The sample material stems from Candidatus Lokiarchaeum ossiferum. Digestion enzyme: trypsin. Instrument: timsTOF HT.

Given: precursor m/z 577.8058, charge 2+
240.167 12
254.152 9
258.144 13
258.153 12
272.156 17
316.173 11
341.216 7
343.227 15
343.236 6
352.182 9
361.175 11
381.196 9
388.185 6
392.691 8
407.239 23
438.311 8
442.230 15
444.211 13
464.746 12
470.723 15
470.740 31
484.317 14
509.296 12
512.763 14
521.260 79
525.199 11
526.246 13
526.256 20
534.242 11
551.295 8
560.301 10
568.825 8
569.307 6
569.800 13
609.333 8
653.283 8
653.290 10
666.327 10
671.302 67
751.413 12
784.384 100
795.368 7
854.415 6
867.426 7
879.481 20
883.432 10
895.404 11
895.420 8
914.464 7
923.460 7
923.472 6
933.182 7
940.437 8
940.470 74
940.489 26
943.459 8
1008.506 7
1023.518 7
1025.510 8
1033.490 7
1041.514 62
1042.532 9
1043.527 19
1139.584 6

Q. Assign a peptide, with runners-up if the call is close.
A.
1) ITGVIHEEEK (prob. 99%)

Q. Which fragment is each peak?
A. 254.15: b3-H2O, 258.14: y2-H2O, 272.16: b3, 392.69: y6(2+), 407.24: int. GVIH, 442.23: y7(2+), 470.74: y8(2+), 484.32: b5, 521.26: y9(2+), 534.24: y4, 653.29: y5-H2O, 671.30: y5, 784.38: y6, 923.46: y8-NH3, 940.47: y8, 1008.51: b9, 1023.52: y9-H2O, 1041.51: y9

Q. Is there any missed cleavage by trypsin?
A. No site was missed.

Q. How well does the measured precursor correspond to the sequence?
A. With a calculated m/z of 577.8062, the error comes to -0.7 ppm.